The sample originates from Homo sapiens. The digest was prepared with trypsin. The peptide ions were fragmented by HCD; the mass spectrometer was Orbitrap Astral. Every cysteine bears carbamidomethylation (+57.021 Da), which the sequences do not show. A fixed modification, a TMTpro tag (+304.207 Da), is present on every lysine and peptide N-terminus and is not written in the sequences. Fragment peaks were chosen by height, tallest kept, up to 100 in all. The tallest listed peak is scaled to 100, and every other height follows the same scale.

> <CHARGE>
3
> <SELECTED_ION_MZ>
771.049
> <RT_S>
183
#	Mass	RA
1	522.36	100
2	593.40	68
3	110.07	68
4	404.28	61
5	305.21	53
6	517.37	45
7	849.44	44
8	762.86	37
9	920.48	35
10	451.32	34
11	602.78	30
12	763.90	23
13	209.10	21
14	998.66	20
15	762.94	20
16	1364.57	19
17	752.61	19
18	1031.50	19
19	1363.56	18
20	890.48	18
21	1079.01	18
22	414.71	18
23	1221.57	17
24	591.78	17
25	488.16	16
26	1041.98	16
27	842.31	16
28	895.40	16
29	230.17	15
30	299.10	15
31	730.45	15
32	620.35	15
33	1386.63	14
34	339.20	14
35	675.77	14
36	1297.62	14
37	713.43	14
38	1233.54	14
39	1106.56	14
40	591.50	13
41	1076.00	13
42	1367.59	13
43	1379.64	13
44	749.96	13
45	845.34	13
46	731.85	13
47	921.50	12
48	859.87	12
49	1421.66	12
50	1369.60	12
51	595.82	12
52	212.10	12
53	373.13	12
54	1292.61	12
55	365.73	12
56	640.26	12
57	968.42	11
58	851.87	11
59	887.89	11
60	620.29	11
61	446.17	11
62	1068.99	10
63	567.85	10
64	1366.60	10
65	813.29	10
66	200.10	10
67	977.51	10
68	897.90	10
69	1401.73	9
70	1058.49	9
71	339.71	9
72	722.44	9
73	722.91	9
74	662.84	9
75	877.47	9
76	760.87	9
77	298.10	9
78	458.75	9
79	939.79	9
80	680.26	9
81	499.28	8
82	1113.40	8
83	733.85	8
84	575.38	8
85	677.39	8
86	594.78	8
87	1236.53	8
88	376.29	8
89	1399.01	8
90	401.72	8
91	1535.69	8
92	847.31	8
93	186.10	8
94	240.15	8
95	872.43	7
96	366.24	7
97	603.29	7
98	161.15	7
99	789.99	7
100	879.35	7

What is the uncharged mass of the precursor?
From (m/z − 1.00728) × 3 we get 2310.125 Da.

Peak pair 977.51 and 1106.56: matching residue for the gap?
The peaks are 129.05 apart, matching glutamate (E) with residue mass 129.04.

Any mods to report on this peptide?
No, there is none to report.

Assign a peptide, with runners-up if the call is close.
1) VLCGDAGEDAECHAAK - 99%

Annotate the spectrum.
[(110.07, "imm H"), (209.10, "int(HA)"), (305.21, "whole tag"), (365.73, "y4^2"), (373.13, "int(DAGE)"), (376.29, "a1"), (404.28, "b1"), (446.17, "int(LCGD)"), (451.32, "y1"), (517.37, "b2"), (522.36, "y2"), (575.38, "y3-H2O"), (593.40, "y3"), (594.78, "y8-NH3^2"), (603.29, "y8^2"), (677.39, "b3"), (713.43, "y4-NH3"), (730.45, "y4"), (731.85, "y11^2"), (849.44, "b5"), (859.87, "b13^2"), (890.48, "y5"), (895.40, "b14^2"), (897.90, "y14^2"), (920.48, "b6"), (977.51, "b7"), (1106.56, "b8"), (1221.57, "b9"), (1292.61, "b10"), (1421.66, "b11")]

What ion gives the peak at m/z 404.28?
The ion at m/z 404.28 is b1, corresponding to the first residue (V), charge 1+.

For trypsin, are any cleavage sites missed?
It has none.

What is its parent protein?
Importin-8 (IPO8, O15397), residues 725 to 740.